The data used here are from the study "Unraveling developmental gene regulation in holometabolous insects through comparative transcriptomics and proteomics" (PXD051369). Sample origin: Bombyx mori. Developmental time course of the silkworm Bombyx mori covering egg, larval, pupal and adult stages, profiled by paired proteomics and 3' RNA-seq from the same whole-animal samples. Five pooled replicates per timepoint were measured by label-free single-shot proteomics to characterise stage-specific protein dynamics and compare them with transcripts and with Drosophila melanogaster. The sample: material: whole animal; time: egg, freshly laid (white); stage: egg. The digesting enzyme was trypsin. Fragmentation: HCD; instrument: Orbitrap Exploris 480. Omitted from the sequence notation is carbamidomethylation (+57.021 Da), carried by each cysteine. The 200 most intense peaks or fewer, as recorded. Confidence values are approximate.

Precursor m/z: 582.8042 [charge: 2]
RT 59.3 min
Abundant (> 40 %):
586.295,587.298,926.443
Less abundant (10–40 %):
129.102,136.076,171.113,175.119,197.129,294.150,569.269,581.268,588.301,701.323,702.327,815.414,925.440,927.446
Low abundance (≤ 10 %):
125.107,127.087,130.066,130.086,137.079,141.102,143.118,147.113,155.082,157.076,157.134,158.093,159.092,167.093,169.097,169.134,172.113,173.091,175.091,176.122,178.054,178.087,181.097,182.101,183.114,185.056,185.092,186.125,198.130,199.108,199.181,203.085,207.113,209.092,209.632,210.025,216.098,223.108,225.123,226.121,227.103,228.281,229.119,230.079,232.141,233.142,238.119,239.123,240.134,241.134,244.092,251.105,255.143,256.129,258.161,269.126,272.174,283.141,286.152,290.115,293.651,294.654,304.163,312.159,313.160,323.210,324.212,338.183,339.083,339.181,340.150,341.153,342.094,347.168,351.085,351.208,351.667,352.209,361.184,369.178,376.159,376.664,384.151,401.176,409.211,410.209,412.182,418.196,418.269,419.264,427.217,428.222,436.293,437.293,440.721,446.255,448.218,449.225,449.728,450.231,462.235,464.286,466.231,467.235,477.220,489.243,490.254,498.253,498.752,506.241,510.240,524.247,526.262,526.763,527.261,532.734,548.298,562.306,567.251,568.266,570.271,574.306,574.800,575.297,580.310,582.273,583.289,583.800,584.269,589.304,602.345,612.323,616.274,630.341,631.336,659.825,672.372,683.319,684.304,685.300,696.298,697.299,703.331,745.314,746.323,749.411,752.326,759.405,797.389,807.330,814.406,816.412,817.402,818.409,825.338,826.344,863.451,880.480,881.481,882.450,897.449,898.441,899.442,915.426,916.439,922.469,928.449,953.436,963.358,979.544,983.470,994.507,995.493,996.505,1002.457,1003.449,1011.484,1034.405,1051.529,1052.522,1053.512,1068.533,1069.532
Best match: LGPT[-18.0106]LDPANER
Match confidence: 90%
Next best: -
Modified residues: dehydration on T4
Chemical formula: C50H81N15O17
Error: +0.3 ppm
Intensity explained: 23%
Backbone bonds with an ion: 9 of 10
Order not fixed by the main ion series: A8-N9
Peak annotations:
m/z 175.119: y1
m/z 304.163: y2
m/z 489.243: y4
m/z 586.295: y5
m/z 293.651: y5++
m/z 701.323: y6
m/z 814.406: y7
m/z 897.449: y8
m/z 449.225: y8++
m/z 526.262: y10++
m/z 171.113: b2
m/z 464.286: b5
m/z 158.093: y1-NH3
m/z 286.152: y2-H2O
m/z 401.176: y3-NH3
m/z 569.269: y5-NH3
m/z 143.118: a2
m/z 436.293: a5
m/z 238.119: int. GPT[-18.0106]
m/z 283.141: int. PAN
m/z 312.159: int. T[-18.0106]LD
m/z 409.211: int. PT[-18.0106]LD
m/z 412.182: int. PANE
m/z 176.122: y1 13C
m/z 239.123: int. GPT[-18.0106] 13C
m/z 570.271: y5-NH3 13C